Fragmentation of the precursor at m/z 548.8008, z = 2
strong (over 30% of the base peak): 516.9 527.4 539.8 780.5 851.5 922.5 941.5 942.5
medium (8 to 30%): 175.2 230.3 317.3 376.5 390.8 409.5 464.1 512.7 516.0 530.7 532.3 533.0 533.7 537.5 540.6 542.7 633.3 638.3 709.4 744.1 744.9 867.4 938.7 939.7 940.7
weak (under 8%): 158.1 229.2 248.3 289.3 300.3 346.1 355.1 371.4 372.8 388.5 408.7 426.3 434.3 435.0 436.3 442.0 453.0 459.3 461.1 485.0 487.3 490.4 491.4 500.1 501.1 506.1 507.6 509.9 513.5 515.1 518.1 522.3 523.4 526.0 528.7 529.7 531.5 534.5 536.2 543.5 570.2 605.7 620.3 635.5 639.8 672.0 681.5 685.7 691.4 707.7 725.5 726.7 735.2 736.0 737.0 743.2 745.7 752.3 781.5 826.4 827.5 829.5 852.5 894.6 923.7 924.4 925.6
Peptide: [TMT6plex]-SFSSAAAAR
Posterior probability: 99%
Close rivals: none close
Molecular formula: C44[13C]4H78N13[15N]O15
Theoretical neutral mass: 1095.5876 Da
Intensity explained: 37%
Bonds covered: 6 of 8
Source protein: Uncharacterized protein (PAPYR_6607, A0ABQ8UET5)
Protein positions: 75-83
Species: Paratrimastix pyriformis
Neutral mass: 1095.587 Da
Peptide ends: one end was not made by the enzyme
Residues the ladder does not order: none
Peak labels: 175.2 y1 | 459.3 y5 | 230.3 y5^2 | 633.3 y7 | 780.5 y8 | 390.8 y8^2 | 638.3 b4 | 709.4 b5 | 851.5 b7 | 922.5 b8 | 158.1 y1-17 | 229.2 y2-17 | 300.3 y3-17 | 691.4 b5-18 | 289.3 a1 | 436.3 a2 | 317.3 b1 or y3 | 539.8 prec-18^2 | 781.5 y8 13C | 852.5 b7 13C

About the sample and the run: Sample origin: Paratrimastix pyriformis. Sample conditions: material: cells; tmt channels: differential centrifugation subcellular fractions (LOPIT). Cleavage enzyme: trypsin. For these measurements the instrument was Orbitrap Fusion and fragmentation was done by CID. The fragment scans are low resolution (about ±0.5 m/z).